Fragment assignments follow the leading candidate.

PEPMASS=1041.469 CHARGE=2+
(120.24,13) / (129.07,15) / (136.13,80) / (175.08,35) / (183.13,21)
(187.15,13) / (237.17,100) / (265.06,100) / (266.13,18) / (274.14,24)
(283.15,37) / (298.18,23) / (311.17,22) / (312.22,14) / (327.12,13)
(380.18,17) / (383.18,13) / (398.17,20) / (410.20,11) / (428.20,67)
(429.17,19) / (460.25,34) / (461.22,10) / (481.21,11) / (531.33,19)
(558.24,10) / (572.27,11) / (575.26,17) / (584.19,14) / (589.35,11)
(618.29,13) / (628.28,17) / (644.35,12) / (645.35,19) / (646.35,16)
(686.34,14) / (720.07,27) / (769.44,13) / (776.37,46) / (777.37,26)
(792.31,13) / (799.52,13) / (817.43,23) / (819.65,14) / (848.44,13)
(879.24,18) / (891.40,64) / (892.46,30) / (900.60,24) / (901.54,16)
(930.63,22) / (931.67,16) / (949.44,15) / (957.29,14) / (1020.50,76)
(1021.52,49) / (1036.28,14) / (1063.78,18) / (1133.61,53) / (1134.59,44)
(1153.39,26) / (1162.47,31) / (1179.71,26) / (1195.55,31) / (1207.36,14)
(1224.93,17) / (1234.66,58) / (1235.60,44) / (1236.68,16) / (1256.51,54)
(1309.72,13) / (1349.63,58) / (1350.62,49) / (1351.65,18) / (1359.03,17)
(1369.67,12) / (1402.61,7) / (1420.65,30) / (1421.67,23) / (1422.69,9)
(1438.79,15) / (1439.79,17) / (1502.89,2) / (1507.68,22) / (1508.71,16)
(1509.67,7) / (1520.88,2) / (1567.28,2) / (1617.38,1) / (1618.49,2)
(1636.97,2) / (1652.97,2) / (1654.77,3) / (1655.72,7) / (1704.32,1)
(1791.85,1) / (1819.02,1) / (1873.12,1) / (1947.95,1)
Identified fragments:
136.13: immonium Y
175.08: y1
237.17: a2
265.06: b2
274.14: y2
410.20: b3-H2O
428.20: b3
429.17: b3 isotope
460.25: y3
461.22: y3 isotope
531.33: y4
558.24: b4-NH3 or y9-H2O 2+
575.26: b4
618.29: y10 2+
628.28: y5-NH3
644.35: b5-H2O
645.35: y5
776.37: y6
777.37: y6 isotope
848.44: b7
891.40: y7
892.46: y7 isotope
900.60: y15-H2O 2+
949.44: b8
1020.50: y8
1021.52: y8 isotope
1133.61: y9
1134.59: y9 isotope
1234.66: y10
1235.60: y10 isotope
1349.63: y11
1350.62: y11 isotope
1402.61: y12-H2O
1420.65: y12
1421.67: y12 isotope
1507.68: y13
1508.71: y13 isotope
1654.77: y14
1791.85: b15-NH3
Sequence: TYYFSADTLEDMNAWVR
Conf.: 99%
Modified residues: none
Molecular formula: C94H132N22O30S
Monoisotopic mass: 2080.9200 Da
Explained intensity: 60%
Cleavages seen: 15 of 16
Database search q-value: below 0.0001
From protein: Pleckstrin homology domain-containing family A member 7 (Plekha7, Q3UIL6)
Protein positions: 258-274
Taxon: Mus musculus

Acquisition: In terms of species, the sample is from Mus musculus. Recorded for this sample: strain: TX1072 female embryonic stem cell line or derived clone; material: embryonic stem cell nuclear extract; extract: anti-FLAG immunoprecipitation, on-bead digest. The digest was prepared with trypsin. Which instrument and fragmentation? Orbitrap Fusion and HCD. Expect fragment mass errors of up to 0.5 m/z.